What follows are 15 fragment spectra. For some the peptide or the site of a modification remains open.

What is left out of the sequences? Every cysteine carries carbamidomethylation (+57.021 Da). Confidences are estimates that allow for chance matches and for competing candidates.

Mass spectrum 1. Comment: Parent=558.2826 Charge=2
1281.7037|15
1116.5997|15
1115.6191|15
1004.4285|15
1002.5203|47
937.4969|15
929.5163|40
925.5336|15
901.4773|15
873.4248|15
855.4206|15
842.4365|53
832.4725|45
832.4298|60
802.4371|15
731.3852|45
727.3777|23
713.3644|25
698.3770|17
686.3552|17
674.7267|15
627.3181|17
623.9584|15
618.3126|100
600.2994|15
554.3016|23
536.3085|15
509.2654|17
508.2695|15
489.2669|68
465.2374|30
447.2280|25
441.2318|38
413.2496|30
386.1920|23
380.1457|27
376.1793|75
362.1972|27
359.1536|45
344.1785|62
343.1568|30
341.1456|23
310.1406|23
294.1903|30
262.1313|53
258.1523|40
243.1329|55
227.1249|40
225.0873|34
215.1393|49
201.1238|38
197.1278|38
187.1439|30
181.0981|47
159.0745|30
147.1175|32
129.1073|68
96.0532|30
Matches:
1) GEPTLELNDK (confidence 99%)
Elemental formula: C47H78N12O19 | Intensity explained: 33% | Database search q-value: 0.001 | Observed mass: 1114.551 Da | Order not fixed by the main ion series: G1-E2, N8-K10
Marked peaks:
| m/z | ion |
|---|---|
| 618.3126 | y5 |
| 376.1793 | y3 |
| 489.2669 | y4 |
| 344.1785 | int. TLE |
| 832.4298 | y7 |
| 359.1536 | y3-NH3 |
| 731.3852 | y6 |
| 441.2318 | int. EPTL |
| 465.2374 | y8++ |
| 159.0745 | a2 |
| 343.1568 | int. LND |
| 713.3644 | y6-H2O |
| 600.2994 | y5-H2O |

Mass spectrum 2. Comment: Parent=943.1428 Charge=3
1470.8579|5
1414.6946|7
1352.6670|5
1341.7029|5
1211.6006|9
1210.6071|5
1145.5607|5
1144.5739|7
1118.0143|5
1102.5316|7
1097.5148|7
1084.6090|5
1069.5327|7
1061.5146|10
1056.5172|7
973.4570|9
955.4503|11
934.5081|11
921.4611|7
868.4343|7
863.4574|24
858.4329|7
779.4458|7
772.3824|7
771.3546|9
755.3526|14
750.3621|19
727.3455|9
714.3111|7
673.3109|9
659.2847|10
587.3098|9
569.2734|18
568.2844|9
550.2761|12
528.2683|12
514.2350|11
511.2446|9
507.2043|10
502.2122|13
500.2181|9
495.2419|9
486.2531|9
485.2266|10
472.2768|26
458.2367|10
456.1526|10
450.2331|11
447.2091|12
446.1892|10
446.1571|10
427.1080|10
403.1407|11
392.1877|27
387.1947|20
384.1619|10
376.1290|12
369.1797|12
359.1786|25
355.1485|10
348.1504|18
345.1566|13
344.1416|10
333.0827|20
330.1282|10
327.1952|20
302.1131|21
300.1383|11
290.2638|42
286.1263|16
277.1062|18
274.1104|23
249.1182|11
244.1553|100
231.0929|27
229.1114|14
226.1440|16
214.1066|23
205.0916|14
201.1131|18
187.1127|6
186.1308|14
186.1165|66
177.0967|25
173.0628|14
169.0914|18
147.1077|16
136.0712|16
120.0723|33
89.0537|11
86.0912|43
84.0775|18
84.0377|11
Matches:
1) NVLGDCLLTEALNGFEFALYDIDPK (confidence 90%)
Elemental formula: C128H195N29O41S | Intensity explained: 11% | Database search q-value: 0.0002 | Observed mass: 2826.407 Da | Order not fixed by the main ion series: N1-C6, L8-T9, E10-N13, G14-F15, E16-F17, I22-K25
Marked peaks:
| m/z | ion |
|---|---|
| 472.2768 | y4 |
| 863.4574 | y7 |
| 750.3621 | y6 |
| 755.3526 | b7-NH3 |
| 934.5081 | y8 |
| 659.2847 | b6 |
| 587.3098 | y5 |
| 921.4611 | y16++ |
| 868.4343 | b8-NH3 |
| 772.3824 | b7 |
| 1414.6946 | y12 |
| 1097.5148 | b10-H2O |
| 1210.6071 | y10 |

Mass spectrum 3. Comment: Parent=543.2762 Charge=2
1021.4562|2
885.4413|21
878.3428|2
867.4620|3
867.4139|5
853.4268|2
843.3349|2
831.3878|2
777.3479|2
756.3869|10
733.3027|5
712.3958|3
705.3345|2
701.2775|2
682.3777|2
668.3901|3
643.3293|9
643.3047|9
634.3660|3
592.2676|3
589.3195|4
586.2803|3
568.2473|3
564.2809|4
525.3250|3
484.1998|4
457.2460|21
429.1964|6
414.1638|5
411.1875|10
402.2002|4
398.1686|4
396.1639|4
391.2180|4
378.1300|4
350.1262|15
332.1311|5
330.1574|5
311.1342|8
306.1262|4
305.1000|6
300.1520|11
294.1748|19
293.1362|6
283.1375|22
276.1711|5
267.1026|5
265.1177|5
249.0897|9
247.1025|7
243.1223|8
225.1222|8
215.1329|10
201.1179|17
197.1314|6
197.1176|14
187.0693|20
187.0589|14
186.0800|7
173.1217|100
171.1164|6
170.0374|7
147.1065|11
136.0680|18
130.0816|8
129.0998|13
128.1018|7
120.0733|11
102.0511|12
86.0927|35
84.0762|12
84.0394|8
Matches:
1) SLELGEYFK (confidence 90%)
Elemental formula: C51H76N10O16 | Intensity explained: 17% | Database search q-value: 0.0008 | Observed mass: 1084.538 Da | Order not fixed by the main ion series: S1-L2, F8-K9
Marked peaks:
| m/z | ion |
|---|---|
| 457.2460 | y3 |
| 885.4413 | y7 |
| 294.1748 | y2 |
| 129.0998 | y1-H2O |
| 756.3869 | y6 |
| 643.3047 | y5 |
| 867.4139 | y7-H2O |
| 276.1711 | y2-H2O |
| 330.1574 | b3 |
| 586.2803 | y4 |

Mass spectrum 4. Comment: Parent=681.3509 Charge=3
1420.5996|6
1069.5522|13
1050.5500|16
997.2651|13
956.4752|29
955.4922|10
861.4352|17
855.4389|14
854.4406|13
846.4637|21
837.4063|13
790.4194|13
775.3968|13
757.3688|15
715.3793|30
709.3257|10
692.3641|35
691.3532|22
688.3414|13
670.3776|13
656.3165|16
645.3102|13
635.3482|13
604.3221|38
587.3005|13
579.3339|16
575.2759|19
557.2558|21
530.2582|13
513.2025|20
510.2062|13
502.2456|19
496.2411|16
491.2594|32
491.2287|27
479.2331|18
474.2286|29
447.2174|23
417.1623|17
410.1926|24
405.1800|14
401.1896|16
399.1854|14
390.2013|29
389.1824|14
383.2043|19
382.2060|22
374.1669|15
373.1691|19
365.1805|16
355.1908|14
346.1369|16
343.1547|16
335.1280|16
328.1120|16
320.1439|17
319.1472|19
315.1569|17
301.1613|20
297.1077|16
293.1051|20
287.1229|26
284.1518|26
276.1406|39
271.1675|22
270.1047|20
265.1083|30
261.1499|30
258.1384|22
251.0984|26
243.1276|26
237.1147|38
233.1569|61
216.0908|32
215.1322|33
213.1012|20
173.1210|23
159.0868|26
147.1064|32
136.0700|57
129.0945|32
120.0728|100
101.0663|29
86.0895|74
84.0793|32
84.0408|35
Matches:
1) FLEGAGLSQAITYSLTNEK (confidence 90%)
Elemental formula: C91H144N22O31 | Intensity explained: 19% | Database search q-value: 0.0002 | Observed mass: 2041.031 Da | Order not fixed by the main ion series: F1-E3, A5-G6, L7-S8, Q9-I11, L15-K19
Marked peaks:
| m/z | ion |
|---|---|
| 604.3221 | y5 |
| 84.0793 | imm K-NH3 |
| 390.2013 | b3 |
| 474.2286 | y4-NH3 |
| 956.4752 | b10-H2O |
| 447.2174 | b4 |
| 691.3532 | y6 |
| 258.1384 | y2-H2O |
| 373.1691 | y3-NH3 |
| 575.2759 | b6 |
| 1050.5500 | y9-H2O |
| 757.3688 | b8-H2O |
| 855.4389 | y7 isotope |
| 837.4063 | y7-NH3 |
| 854.4406 | y7 |
| 1069.5522 | b11-H2O |
| 587.3005 | y5-NH3 |
| 775.3968 | b8 |
| 955.4922 | y8 |

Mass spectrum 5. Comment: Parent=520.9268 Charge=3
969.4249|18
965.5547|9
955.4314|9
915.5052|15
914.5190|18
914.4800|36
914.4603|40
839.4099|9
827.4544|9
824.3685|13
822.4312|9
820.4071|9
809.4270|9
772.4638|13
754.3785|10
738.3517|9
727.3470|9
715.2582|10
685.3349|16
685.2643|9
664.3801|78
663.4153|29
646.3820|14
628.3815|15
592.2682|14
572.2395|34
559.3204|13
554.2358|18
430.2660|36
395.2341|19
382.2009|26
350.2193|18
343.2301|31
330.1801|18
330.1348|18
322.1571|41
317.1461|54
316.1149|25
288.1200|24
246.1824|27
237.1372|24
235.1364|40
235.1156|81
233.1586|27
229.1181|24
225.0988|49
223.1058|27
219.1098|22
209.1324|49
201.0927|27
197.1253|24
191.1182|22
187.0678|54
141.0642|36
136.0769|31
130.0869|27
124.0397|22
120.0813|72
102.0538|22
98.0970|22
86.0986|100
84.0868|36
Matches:
1) GEEAFISYPHSPVK (confidence 99%)
Elemental formula: C72H105N17O22 | Intensity explained: 35% | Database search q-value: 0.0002 | Observed mass: 1559.759 Da | Order not fixed by the main ion series: G1-E2, A4-I6, P9-H10, V13-K14
Marked peaks:
| m/z | ion |
|---|---|
| 86.0986 | imm L/I |
| 664.3801 | y6 |
| 120.0813 | imm F |
| 187.0678 | b2 |
| 430.2660 | y4 |
| 914.4800 | y8 |
| 136.0769 | imm Y |
| 343.2301 | y3 |
| 130.0869 | y1-NH3 |
| 246.1824 | y2 |
| 316.1149 | b3 |
| 288.1200 | a3 |
| 102.0538 | imm E |
| 809.4270 | y7-H2O |
| 827.4544 | y7 |

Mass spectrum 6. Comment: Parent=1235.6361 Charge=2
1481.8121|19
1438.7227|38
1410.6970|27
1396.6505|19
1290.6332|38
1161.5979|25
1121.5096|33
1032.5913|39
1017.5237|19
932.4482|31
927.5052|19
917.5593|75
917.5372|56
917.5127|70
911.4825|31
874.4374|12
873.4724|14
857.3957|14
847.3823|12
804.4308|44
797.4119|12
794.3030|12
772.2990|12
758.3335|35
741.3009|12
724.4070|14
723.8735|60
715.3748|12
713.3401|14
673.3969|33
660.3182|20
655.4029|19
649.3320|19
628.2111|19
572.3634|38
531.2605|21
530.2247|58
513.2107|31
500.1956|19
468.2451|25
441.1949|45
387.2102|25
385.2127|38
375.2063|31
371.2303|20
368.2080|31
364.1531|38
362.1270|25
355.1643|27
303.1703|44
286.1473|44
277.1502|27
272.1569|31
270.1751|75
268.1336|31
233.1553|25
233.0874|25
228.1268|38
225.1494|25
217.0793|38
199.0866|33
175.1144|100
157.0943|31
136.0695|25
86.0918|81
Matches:
1) GVIYSEFIDREEDIMTGIVQR (confidence 90%)
Elemental formula: C108H172N28O36S | Intensity explained: 19% | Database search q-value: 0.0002 | Observed mass: 2469.258 Da | Order not fixed by the main ion series: G1-V2, I3-E6, F7-D9, E12-D13, T16-R21
Marked peaks:
| m/z | ion |
|---|---|
| 917.5127 | y8 |
| 723.8735 | y12++ |
| 286.1473 | y2-NH3 |
| 804.4308 | y7 |
| 385.2127 | y3-NH3 |
| 1290.6332 | y11 |
| 673.3969 | y6 |
| 157.0943 | b2 |
| 1161.5979 | y10 |
| 649.3320 | b6 |

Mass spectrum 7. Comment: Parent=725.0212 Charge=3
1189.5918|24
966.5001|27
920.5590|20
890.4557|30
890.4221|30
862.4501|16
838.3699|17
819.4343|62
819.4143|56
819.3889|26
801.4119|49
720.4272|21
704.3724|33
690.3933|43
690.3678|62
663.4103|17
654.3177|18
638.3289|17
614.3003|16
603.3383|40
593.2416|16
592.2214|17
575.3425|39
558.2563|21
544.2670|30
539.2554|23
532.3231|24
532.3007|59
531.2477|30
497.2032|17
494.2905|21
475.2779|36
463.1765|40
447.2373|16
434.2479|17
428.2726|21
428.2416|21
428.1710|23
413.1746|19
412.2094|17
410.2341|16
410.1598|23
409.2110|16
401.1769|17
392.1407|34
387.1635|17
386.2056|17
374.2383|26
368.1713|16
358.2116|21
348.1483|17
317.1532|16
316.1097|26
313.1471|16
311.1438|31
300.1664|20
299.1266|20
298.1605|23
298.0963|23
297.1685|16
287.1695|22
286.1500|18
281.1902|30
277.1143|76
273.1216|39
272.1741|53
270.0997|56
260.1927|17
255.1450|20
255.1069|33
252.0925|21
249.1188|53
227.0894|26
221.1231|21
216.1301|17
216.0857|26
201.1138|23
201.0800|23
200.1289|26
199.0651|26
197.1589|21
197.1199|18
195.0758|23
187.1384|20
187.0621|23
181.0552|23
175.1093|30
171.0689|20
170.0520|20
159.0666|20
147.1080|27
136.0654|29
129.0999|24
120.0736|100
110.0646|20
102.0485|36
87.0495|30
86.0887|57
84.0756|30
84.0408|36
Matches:
1) KWIFEDAESTFESAGTNIK (confidence 99%)
Elemental formula: C98H145N23O33 | Intensity explained: 18% | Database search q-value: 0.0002 | Observed mass: 2172.042 Da | Order not fixed by the main ion series: K1-I3, E8-T10, F11-E12, G15-T16, I18-K19
Marked peaks:
| m/z | ion |
|---|---|
| 690.3678 | y7 |
| 532.3007 | y5 |
| 819.4143 | b6 |
| 801.4119 | y8-H2O |
| 603.3383 | y6 |
| 575.3425 | b4 |
| 704.3724 | b5 |
| 890.4557 | b7 |
| 966.5001 | y9 |
| 374.2383 | y3 |
| 298.1605 | b2-NH3 |
| 428.2726 | b3 |
| 260.1927 | y2 |
| 297.1685 | b2-H2O |

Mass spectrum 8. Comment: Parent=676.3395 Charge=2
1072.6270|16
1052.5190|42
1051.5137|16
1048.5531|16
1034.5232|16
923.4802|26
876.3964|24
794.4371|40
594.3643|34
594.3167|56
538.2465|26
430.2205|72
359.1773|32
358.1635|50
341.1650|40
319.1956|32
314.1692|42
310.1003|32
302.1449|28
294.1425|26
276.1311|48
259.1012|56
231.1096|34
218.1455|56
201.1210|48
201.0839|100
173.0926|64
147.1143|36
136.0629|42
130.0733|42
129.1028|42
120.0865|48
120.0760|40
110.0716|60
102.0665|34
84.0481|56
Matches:
1) AEVEESIFQTAK (confidence 99%)
Elemental formula: C59H94N14O22 | Intensity explained: 43% | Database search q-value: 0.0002 | Observed mass: 1350.664 Da | Order not fixed by the main ion series: A1-E2, S6-I7, F8-Q9
Marked peaks:
| m/z | ion |
|---|---|
| 201.0839 | b2 |
| 430.2205 | y4-NH3 |
| 173.0926 | a2 |
| 218.1455 | y2 |
| 594.3167 | y5 |
| 201.1210 | y2-NH3 |
| 129.1028 | y1-H2O |
| 1052.5190 | y9 |
| 794.4371 | y7 |
| 147.1143 | y1 |
| 319.1956 | y3 |
| 923.4802 | y8 |
| 1034.5232 | y9-H2O |

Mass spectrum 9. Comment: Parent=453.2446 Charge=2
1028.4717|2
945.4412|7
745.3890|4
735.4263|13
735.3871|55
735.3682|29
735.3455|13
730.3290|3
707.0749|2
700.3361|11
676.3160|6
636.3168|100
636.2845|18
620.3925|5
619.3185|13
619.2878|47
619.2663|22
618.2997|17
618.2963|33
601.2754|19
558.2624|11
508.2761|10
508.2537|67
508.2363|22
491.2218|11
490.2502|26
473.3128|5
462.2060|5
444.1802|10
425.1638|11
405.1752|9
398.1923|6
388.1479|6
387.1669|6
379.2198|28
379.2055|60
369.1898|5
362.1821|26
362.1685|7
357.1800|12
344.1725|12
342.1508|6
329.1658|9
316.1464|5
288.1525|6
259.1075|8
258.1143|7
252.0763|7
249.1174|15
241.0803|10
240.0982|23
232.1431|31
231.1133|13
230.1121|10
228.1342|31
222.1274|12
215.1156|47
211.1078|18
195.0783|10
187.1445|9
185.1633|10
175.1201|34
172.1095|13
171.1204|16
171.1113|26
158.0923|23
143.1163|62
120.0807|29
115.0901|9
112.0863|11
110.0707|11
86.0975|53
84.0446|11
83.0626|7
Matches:
1) GLVQEFGR (confidence 99%)
Elemental formula: C40H64N12O12 | Intensity explained: 57% | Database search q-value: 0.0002 | Observed mass: 904.475 Da | Order not fixed by the main ion series: G1-L2
Marked peaks:
| m/z | ion |
|---|---|
| 636.3168 | y5 |
| 508.2537 | y4 |
| 143.1163 | a2 |
| 379.2055 | y3 |
| 735.3871 | y6 |
| 86.0975 | imm L/I |
| 619.2878 | y5-NH3 |
| 215.1156 | y2-NH3 |
| 175.1201 | y1 |
| 228.1342 | int. VQ |
| 232.1431 | y2 |
| 120.0807 | imm F |
| 171.1113 | b2 |
| 362.1821 | y3-NH3 |
| 490.2502 | y4-H2O |
| 158.0923 | y1-NH3 |
| 618.2997 | y5-H2O |
| 357.1800 | int. VQE |
| 491.2218 | y4-NH3 |
| 84.0446 | imm E-H2O |
| 112.0863 | imm R-NH3 |

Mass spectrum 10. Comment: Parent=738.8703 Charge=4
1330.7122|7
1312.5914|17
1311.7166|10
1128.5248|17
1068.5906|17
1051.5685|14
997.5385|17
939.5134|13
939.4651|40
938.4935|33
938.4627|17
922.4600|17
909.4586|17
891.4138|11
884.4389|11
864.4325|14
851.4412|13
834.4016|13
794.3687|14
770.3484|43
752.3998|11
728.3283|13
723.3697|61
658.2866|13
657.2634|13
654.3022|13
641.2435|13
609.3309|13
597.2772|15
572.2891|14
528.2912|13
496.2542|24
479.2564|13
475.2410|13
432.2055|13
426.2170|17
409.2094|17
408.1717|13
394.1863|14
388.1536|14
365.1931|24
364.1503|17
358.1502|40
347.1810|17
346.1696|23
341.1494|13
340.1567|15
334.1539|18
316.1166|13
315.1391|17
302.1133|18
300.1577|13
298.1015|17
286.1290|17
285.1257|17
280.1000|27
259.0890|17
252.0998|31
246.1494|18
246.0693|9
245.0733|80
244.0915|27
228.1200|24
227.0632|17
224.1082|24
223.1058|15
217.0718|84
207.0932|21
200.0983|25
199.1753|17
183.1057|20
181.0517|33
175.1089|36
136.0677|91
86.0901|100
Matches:
1) DEIIEEFHNIAIAQDYISQGGLSYAR (confidence 90%)
Elemental formula: C131H198N34O44 | Intensity explained: 20% | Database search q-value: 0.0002 | Observed mass: 2951.452 Da | Order not fixed by the main ion series: D1-E2, I3-Y16, A25-R26
Marked peaks:
| m/z | ion |
|---|---|
| 245.0733 | b2 |
| 723.3697 | y7 |
| 496.2542 | y4 |
| 246.1494 | y2 |
| 938.4627 | y9 |
| 409.2094 | y3 |
| 227.0632 | b2-H2O |
| 426.2170 | y8++ |
| 1312.5914 | y12-NH3 |
| 340.1567 | b3-H2O |
| 1051.5685 | y10 |
| 609.3309 | y5 |
| 834.4016 | y8-NH3 |
| 851.4412 | y8 |

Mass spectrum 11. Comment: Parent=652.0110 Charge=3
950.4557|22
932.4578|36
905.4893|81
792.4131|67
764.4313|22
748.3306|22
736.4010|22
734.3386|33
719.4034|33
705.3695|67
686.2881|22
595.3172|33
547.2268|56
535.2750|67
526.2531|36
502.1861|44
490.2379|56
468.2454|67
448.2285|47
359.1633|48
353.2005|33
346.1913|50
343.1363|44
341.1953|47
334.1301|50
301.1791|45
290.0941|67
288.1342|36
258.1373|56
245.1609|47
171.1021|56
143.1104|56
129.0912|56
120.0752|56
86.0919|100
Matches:
1) AVLFEGFADVISAVSSDVK (confidence 90%)
Elemental formula: C89H140N20O29 | Intensity explained: 20% | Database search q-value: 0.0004 | Observed mass: 1953.011 Da | Order not fixed by the main ion series: A1-D9, A13-V14, S15-K19
Marked peaks:
| m/z | ion |
|---|---|
| 905.4893 | y9 |
| 535.2750 | y5 |
| 705.3695 | y7 |
| 792.4131 | y8 |
| 932.4578 | b9-H2O |
| 950.4557 | b9 |

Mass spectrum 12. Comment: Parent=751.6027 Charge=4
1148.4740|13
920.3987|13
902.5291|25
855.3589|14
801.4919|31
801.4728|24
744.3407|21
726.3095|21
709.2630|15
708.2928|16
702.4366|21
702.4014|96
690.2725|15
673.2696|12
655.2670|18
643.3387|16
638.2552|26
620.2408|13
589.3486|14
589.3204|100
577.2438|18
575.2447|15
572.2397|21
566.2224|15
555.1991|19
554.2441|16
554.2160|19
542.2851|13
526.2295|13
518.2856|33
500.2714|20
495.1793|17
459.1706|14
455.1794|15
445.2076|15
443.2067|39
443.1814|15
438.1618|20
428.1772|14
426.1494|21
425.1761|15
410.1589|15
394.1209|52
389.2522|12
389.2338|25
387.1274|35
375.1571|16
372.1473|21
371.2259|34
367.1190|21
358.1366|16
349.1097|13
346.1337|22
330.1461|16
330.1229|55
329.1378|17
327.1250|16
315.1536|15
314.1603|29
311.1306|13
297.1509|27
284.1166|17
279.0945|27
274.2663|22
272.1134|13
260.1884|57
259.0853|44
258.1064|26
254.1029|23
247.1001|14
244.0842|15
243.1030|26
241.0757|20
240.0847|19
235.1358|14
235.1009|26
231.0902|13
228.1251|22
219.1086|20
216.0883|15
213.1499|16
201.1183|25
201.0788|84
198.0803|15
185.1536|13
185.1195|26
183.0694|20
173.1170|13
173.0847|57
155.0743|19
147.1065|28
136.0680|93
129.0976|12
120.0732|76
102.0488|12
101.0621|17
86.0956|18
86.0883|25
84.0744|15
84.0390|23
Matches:
1) EAAGNETAEQM[+15.9949]VQSVYDDFTVIAEELK (confidence 90%)
Elemental formula: C128H199N31O50S | Intensity explained: 23% | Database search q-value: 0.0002 | Observed mass: 3002.382 Da | Order not fixed by the main ion series: E1-N5, A8-M11, V12-F19, E25-K27
Marked peaks:
| m/z | ion |
|---|---|
| 589.3204 | y5 |
| 702.4014 | y6 |
| 371.2259 | y3-H2O |
| 518.2856 | y4 |
| 389.2338 | y3 |
| 902.5291 | y8 |
| 801.4728 | y7 |
| 726.3095 | b8-H2O |
| 572.2397 | b6 |
| 500.2714 | y4-H2O |
| 554.2160 | b6-H2O |
| 555.1991 | b6-NH3 |
| 86.0956 | imm L/I |
| 655.2670 | b7-H2O |
| 425.1761 | b5-H2O |
| 443.1814 | b5 |
| 855.3589 | b9-H2O |
| 311.1306 | b4-H2O |
| 1148.4740 | b11 |
| 673.2696 | b7 |

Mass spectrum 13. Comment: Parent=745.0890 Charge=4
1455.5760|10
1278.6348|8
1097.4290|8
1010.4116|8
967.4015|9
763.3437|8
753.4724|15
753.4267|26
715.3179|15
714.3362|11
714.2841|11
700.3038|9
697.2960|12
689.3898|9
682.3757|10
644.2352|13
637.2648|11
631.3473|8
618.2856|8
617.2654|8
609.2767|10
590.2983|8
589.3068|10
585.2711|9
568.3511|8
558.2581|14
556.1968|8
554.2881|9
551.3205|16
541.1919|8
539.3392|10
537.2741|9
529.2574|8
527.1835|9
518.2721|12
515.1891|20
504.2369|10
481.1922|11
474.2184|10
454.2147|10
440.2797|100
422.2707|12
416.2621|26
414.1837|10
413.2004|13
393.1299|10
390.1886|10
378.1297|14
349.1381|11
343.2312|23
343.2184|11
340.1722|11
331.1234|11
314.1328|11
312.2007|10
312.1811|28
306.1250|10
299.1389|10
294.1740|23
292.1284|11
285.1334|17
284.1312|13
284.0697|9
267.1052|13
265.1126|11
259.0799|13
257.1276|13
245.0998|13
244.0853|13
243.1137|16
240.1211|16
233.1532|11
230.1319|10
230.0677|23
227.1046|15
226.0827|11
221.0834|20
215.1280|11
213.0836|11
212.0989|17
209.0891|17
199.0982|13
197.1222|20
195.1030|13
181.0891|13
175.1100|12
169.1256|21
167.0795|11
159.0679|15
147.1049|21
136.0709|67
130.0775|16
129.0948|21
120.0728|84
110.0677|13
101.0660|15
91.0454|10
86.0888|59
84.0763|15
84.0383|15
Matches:
1) GEGDSPWEHFDDTVYGGDFLANQPPVK (confidence 60%)
Observed mass: 2976.327 Da
Marked peaks:
| m/z | ion |
|---|---|
| 440.2797 | y4 |
| 753.4267 | y7 |
| 343.2312 | y3 |
| 551.3205 | y5-NH3 |
| 110.0677 | imm H |
| 422.2707 | y4-H2O |
| 226.0827 | b3-H2O |
| 682.3757 | y6 |
| 568.3511 | y5 |

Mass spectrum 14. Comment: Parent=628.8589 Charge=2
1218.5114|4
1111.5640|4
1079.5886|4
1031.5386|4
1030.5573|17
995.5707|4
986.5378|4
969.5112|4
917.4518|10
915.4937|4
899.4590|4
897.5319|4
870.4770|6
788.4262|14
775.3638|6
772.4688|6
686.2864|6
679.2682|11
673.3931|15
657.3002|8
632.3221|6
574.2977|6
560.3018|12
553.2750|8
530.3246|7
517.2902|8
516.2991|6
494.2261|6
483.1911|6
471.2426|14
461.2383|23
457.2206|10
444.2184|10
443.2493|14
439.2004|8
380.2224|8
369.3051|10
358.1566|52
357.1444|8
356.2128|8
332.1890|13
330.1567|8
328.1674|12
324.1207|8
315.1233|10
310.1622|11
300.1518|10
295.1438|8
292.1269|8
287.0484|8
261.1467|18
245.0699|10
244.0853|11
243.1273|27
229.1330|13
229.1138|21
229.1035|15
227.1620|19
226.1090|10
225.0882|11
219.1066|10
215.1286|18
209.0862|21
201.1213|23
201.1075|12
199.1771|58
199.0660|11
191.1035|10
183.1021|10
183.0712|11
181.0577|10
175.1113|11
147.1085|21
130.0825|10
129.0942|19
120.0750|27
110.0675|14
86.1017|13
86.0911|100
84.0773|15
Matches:
1) LILEDLVEANK (confidence 99%)
Elemental formula: C56H97N13O19 | Intensity explained: 17% | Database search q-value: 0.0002 | Observed mass: 1255.703 Da | Order not fixed by the main ion series: A9-K11
Marked peaks:
| m/z | ion |
|---|---|
| 199.1771 | a2 |
| 461.2383 | y4 |
| 1030.5573 | y9 |
| 673.3931 | y6 |
| 788.4262 | y7 |
| 332.1890 | y3 |
| 560.3018 | y5 |
| 444.2184 | y4-NH3 |
| 917.4518 | y8 |
| 899.4590 | y8-H2O |

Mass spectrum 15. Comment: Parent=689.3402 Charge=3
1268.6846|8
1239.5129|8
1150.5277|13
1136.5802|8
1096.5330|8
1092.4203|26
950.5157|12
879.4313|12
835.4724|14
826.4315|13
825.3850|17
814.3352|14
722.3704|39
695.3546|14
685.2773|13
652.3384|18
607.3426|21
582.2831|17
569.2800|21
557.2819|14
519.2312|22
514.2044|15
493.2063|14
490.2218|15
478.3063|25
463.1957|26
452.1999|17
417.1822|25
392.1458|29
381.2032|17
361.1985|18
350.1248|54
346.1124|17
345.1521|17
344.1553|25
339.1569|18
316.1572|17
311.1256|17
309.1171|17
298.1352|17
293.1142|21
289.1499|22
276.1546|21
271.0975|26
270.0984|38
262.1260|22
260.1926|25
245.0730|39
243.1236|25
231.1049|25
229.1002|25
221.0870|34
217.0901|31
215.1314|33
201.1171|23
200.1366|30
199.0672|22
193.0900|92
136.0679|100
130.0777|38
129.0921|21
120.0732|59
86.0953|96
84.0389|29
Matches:
1) GYEILYFTEDIDEFAIK (confidence 90%)
Elemental formula: C98H140N18O31 | Intensity explained: 15% | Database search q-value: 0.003 | Observed mass: 2064.999 Da | Order not fixed by the main ion series: G1-D10, F14-A15, I16-K17
Marked peaks:
| m/z | ion |
|---|---|
| 86.0953 | imm L/I |
| 722.3704 | y6 |
| 260.1926 | y2 |
| 478.3063 | y4 |
| 607.3426 | y5 |
| 582.2831 | y10-NH3++ |
| 835.4724 | y7 |

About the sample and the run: Origin (species): Bacillus subtilis. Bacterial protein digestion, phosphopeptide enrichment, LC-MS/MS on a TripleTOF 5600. The sample: extract: phosphopeptide enrichment. The peptides come from proteins digested with trypsin. Measured on TripleTOF 5600.